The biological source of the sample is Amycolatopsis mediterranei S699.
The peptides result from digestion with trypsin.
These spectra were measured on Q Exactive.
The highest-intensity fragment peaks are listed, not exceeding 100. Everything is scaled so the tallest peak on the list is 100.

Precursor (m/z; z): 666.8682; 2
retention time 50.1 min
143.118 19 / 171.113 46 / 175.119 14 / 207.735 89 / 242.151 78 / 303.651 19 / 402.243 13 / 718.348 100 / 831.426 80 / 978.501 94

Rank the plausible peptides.
  GLALFLSNDNLR: 99%

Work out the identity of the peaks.
a2: 143.12
b2: 171.11
y1: 175.12
b3: 242.15
y3: 402.24
y6: 718.35
y7: 831.43
y8: 978.50

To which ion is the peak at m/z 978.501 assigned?
It is y8 at m/z 978.501: the last 8 residues (FLSNDNLR), charge 1+.

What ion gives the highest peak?
m/z 718.348 is due to y6, that is, the last 6 residues (SNDNLR), charge 1+.

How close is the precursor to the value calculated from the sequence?
By calculation the m/z is 666.8672, which means an error of +1.6 ppm.